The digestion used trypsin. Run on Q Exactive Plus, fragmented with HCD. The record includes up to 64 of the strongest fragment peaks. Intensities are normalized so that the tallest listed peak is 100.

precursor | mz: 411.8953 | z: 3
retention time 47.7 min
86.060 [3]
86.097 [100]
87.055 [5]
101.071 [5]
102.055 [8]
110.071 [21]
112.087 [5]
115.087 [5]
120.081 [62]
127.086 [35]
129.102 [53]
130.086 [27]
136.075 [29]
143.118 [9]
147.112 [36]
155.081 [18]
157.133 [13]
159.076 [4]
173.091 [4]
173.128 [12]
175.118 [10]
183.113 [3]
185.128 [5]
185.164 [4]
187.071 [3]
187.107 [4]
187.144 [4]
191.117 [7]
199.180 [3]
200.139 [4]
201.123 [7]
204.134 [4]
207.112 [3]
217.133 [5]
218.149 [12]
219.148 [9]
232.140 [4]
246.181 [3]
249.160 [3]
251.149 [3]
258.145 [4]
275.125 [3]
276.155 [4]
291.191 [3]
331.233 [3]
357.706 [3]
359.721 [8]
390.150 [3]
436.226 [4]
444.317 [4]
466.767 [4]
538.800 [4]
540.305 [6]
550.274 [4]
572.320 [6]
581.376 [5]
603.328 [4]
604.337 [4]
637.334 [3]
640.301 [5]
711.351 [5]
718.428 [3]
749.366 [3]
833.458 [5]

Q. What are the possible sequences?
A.
- GPFVDHHLLAK: 99%

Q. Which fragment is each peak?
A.
imm. L/I	86.097
imm. H	110.071
imm. F	120.081
a2+	127.086
y1-H2O+	129.102
y1-NH3+	130.086
y1+	147.112
b2+	155.081
int LA-CO	157.133
int LA	185.128
y2-H2O+	200.139
y2-NH3+	201.123
y2+	218.149
int HL	251.149
int HH	275.125
y5++	291.191
y3+	331.233
y6++	359.721
int DHH	390.150
y4+	444.317
y8++	466.767
y9++	540.305
y5+	581.376
y6+	718.428
y7+	833.458

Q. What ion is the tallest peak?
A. The peak at m/z 86.097 is the ion imm. L/I, which here means the immonium ion of leucine or isoleucine.

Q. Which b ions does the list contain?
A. b2.

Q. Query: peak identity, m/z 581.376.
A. It is y5+ at m/z 581.376: the last 5 residues (HLLAK), charge 1+.